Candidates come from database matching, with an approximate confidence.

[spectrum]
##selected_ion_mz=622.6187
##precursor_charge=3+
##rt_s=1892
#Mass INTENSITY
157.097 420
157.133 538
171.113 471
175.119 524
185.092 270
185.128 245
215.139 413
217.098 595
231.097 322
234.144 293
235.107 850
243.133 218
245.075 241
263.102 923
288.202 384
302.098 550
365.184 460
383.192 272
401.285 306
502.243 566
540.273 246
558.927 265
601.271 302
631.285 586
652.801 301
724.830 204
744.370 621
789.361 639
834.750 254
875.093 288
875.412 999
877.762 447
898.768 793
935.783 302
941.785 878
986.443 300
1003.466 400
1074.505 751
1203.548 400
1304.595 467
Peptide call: FDEGLTEAQMIEHMSK
Confidence: 0.99
Chemical formula: C79H124N20O28S2; Calculated monoisotopic mass: 1864.8335 Da; Error: +0.4 ppm; Explained intensity: 55%; Backbone bonds with an ion: 11 of 15; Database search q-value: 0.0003; Precursor neutral mass: 1864.834 Da
Annotated peaks: 171.113 internal GL | 215.139 internal LT | 231.097 internal TE | 234.144 y2+ | 235.107 a2+ | 243.133 internal IE | 245.075 internal DE | 263.102 b2+ | 302.098 internal DEG | 365.184 y3+ | 502.243 y4+ | 631.285 y5+ | 652.801 y11++ | 744.370 y6+ | 875.412 y7+ | 986.443 y8-NH3+ | 1003.466 y8+ | 1074.505 y9+ | 1203.548 y10+ | 1304.595 y11+

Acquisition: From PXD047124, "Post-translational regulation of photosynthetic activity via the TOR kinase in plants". Origin (species): Nicotiana benthamiana. The sample: material: leaf; treatment: vehicle (DMSO). Digestion enzyme: trypsin. Spectra were acquired by HCD fragmentation; the instrument was Q Exactive.